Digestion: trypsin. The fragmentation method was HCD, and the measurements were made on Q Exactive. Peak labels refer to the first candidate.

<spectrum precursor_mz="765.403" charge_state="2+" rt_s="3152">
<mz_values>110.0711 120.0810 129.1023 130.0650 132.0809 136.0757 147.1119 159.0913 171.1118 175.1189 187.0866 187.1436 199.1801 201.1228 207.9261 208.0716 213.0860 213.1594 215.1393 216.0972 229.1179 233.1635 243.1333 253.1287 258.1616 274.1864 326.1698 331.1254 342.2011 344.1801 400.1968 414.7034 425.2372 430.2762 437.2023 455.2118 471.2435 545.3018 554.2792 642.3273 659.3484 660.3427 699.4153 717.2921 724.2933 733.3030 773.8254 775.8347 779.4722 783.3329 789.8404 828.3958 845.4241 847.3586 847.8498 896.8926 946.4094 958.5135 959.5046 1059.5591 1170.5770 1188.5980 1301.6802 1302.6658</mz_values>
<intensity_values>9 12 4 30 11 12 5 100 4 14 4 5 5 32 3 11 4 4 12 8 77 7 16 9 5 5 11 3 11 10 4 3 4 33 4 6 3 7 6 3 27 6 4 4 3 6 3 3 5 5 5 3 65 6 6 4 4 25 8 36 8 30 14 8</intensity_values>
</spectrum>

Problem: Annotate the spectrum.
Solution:
- y1 +R, 175.1189
- y2 +V, 274.1864
- y4 +GV, 430.2762
- y5 +D, 545.3018
- y6 +N, 659.3484
- y7 +W, 845.4241
- y8 +L, 958.5135
- y9 +T, 1059.5591
- y10 +E, 1188.5980
- y11 +I, 1301.6802
- b2 +VE, 229.1179
- b3 +I, 342.2011
- b4 +E, 471.2435
- y7-NH3, 828.3958
- y7-NH3++, 414.7034
- y10-H2O, 1170.5770
- b5-H2O, 554.2792
- a2, 201.1228
- int TL-CO, 187.1436
- int TL, 215.1393
- int EI, 243.1333
- int IET-H2O, 326.1698
- int IET, 344.1801
- imm(W), 159.0913

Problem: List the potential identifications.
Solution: VEIETLWNDGVVR
Reliability: near certain
Other candidates: n/a

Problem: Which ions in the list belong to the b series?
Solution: b2, b3 and b4.